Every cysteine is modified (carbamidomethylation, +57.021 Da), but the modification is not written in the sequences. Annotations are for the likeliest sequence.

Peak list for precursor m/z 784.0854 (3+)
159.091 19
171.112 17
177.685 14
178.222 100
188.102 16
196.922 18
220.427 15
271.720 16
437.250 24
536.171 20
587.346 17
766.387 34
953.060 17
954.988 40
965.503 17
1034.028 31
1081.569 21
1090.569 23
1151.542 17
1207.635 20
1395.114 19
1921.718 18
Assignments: 1207.64: y11; 954.99: y17++; 1034.03: y19++ +GT; 1090.57: y20++ +I; 171.11: b2 +AV; 1081.57: y20-H2O++
Call: AVIGTPEAQYITNKESGVGFLR (0.60); or something unlisted (0.40)
Measured neutral mass: 2349.234 Da

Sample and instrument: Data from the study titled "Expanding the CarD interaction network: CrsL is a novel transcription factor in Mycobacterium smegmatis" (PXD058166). This sample is of Mycolicibacterium smegmatis origin. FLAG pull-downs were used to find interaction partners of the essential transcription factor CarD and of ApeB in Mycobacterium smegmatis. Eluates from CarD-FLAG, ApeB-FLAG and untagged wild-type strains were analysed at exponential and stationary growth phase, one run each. Experimental condition: material: cells; genotype: ApeB-FLAG; treatment: anhydrotetracycline induction; dose: 10 ng/mL anhydrotetracycline; time: stationary phase (24 h); medium: Middlebrook 7H9 with 0.2% glycerol and 0.05% Tween 80; extract: anti-FLAG immunoprecipitation eluate. Proteins were cut into peptides with trypsin. Spectra were recorded on Orbitrap Fusion Lumos using HCD fragmentation.